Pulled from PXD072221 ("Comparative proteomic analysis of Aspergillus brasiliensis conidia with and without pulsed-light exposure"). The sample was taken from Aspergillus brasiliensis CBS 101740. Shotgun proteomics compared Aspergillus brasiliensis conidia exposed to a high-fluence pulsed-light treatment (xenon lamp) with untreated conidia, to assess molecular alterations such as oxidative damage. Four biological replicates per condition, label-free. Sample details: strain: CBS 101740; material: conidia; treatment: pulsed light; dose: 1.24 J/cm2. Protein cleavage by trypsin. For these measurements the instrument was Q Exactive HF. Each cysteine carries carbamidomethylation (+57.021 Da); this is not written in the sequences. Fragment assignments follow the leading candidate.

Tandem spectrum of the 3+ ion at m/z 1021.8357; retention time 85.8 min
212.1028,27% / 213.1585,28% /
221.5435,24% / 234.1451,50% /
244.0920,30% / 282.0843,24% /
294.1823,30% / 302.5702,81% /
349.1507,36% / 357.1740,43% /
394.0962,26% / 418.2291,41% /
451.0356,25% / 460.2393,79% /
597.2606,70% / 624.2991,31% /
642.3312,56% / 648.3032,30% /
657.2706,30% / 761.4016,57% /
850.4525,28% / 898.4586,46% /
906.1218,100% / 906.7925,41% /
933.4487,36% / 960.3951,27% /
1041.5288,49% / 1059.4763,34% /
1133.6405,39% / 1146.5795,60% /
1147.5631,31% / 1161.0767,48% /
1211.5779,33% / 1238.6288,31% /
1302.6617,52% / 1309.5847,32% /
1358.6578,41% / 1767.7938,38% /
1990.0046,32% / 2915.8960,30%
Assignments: y2 +SK at 234.15, y4 +PE at 460.24, y7 +LST at 761.40, y8 +H at 898.46, y10 +TF at 1146.58, y12 +GV at 1302.66, y17^2 at 933.45, y22^2 at 1211.58, b4 at 349.15, b7 +PPV at 642.33, internal-GGP at 212.10, internal-PPV at 294.18, internal-IDQ at 357.17
Rank 1: FSGGPPVSIDQIVSDFDGVTFHLSTPESK
Assignment confidence: 0.90
PTMs: none; Formula: C138H207N33O46; Calculated monoisotopic mass: 3062.4873 Da; Mass error: -0.7 ppm; Stretches of unproven order: F1-G4, P5-V7, S8-I12, V13-D17, G18-V19, T20-F21, L23-T25, P26-E27, S28-K29